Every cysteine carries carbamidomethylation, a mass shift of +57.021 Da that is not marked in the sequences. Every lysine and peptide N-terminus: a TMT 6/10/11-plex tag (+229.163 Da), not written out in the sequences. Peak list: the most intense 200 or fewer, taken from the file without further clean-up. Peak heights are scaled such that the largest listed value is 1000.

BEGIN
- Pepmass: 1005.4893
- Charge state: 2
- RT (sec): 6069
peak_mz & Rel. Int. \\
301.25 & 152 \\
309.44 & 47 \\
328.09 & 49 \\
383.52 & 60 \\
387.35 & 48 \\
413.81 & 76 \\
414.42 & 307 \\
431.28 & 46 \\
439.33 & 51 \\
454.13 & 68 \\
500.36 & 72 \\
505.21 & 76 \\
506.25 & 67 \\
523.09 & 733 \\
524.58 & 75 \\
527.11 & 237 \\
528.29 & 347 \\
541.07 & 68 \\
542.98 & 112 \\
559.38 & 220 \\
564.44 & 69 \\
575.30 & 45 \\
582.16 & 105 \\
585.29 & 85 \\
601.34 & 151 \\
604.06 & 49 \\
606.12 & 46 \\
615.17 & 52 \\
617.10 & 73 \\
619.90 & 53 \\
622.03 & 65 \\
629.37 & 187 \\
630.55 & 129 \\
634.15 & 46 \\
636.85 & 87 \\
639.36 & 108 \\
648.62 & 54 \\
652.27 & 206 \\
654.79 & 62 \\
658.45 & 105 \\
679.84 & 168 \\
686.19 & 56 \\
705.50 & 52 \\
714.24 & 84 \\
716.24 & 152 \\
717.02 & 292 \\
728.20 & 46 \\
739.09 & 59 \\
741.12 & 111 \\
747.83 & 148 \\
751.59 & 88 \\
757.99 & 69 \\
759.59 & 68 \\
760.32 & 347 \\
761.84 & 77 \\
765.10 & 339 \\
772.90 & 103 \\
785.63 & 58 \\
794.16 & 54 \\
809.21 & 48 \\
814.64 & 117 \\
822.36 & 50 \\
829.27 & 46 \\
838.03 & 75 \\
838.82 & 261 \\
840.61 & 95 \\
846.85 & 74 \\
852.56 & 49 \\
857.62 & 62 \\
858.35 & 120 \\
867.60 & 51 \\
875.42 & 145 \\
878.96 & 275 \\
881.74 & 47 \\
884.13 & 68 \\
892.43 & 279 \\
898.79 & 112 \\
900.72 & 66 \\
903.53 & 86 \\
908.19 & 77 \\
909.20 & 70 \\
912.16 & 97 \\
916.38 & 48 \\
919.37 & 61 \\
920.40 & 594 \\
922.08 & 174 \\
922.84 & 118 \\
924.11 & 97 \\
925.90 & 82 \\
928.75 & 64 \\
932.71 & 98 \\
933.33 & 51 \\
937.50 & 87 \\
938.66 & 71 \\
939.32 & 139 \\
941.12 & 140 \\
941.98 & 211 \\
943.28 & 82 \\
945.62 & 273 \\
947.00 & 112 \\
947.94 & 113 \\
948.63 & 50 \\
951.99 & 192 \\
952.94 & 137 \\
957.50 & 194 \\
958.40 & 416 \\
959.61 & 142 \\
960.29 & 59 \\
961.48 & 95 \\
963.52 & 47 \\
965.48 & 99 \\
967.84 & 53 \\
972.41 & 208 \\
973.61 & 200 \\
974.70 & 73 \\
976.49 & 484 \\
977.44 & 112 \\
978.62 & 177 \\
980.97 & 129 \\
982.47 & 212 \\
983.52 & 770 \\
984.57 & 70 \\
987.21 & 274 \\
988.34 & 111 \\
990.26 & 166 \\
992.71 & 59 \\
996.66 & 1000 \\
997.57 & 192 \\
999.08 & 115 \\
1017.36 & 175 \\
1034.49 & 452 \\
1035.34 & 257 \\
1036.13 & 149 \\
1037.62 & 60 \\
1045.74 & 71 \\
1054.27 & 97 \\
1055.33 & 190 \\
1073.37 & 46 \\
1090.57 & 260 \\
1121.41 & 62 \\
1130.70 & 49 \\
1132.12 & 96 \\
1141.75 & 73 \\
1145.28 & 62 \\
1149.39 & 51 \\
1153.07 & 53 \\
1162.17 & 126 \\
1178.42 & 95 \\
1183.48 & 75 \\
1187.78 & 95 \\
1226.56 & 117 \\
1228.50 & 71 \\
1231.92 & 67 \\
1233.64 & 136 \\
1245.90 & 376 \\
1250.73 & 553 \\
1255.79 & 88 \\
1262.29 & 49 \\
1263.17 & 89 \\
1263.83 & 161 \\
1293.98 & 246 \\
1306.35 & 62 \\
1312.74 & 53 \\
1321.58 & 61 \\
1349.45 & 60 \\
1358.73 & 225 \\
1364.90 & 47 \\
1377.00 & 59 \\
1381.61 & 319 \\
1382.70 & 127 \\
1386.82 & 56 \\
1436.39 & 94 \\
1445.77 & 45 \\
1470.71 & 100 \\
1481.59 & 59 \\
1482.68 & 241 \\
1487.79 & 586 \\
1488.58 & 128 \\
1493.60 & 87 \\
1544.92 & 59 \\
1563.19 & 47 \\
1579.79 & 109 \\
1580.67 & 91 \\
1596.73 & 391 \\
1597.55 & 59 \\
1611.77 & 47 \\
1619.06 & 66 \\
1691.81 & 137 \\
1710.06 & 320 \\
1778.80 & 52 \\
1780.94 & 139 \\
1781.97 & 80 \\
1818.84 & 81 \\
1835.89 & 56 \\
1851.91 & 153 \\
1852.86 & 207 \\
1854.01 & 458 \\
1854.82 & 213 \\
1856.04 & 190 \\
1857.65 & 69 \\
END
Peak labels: 301.25 b1, 414.42 b2, 500.36 a3, 505.21 y5-H2O, 523.09 y5, 528.29 b3, 601.34 a4, 629.37 b4, 652.27 y6, 760.32 b5, 765.10 y7, 892.43 a6, 903.53 b6-NH3, 920.40 b6, 976.49 y9, 977.44 y9 13C, 996.66 parent-H2O++, 1017.36 b7-NH3, 1034.49 b7, 1035.34 b7 13C, 1090.57 y10, 1228.50 b9-NH3, 1250.73 y11, 1358.73 b10, 1381.61 y12, 1382.70 y12 13C, 1470.71 b11-NH3, 1482.68 y13, 1487.79 b11, 1544.92 b12, 1596.73 y14, 1597.55 y14 13C, 1691.81 b13, 1710.06 y15, 1778.80 b14, 1818.84 b15-NH3, 1835.89 b15
Proposed sequence: ALNTMCNPNLEGFSGR, probability 0.99
Formula: C81[13C]4H137N24[15N]O27S2; Theoretical neutral mass: 2008.9662 Da; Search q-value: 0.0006

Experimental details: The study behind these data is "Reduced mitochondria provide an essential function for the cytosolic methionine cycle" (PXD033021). This one is from Paratrimastix pyriformis. Sample conditions: material: cells; tmt channels: differential centrifugation subcellular fractions (LOPIT). Protease used: trypsin. Data were collected with CID fragmentation on Orbitrap Fusion. Fragment masses are of low resolution, good to about 0.5 m/z.